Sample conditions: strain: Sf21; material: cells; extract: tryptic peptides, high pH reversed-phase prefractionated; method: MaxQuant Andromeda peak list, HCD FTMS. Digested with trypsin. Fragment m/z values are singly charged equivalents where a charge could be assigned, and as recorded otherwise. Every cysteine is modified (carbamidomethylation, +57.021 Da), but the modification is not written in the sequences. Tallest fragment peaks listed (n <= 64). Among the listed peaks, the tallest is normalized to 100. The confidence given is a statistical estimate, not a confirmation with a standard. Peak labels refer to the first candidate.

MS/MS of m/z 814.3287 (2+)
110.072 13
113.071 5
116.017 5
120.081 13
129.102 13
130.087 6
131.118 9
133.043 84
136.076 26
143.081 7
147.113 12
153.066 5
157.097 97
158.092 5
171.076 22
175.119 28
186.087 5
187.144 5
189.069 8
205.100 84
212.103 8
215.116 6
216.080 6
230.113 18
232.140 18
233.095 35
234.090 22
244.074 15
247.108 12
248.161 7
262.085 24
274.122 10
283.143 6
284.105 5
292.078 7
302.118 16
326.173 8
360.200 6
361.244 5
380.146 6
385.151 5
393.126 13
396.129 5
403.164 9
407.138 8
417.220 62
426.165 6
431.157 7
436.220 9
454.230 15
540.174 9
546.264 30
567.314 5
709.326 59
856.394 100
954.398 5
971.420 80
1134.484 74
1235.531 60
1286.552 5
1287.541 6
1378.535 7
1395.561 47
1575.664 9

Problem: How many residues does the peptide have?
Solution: The peptide is 13 residues long.

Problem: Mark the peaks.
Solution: 120.081 -> F immonium; 133.043 -> C(cam) immonium; 136.076 -> Y immonium; 158.092 -> y1-NH3; 175.119 -> y1; 186.087 -> int(GQ); 205.100 -> a2; 215.116 -> y2-NH3; 232.140 -> y2; 233.095 -> b2; 234.090 -> int(CT-CO); 244.074 -> int(CT-H2O); 262.085 -> int(CT); 292.078 -> int(MC); 360.200 -> y3; 380.146 -> int(TYD); 393.126 -> b3; 417.220 -> y4; 426.165 -> int(YDF); 540.174 -> int(CTYD); 546.264 -> y5; 709.326 -> y6; 856.394 -> y7; 954.398 -> y8-NH3; 971.420 -> y8; 1134.484 -> y9; 1235.531 -> y10; 1395.561 -> y11

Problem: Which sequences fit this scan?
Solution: TMCTYDFYEGQGR (prob. 99%)

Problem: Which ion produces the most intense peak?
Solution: m/z 856.394 corresponds to y7, i.e. the last 7 residues (FYEGQGR), charge 1+.

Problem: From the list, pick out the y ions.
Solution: y1, y2, y3, y4, y5, y6, y7, y8, y9, y10 and y11.

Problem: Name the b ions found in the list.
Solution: b2 and b3.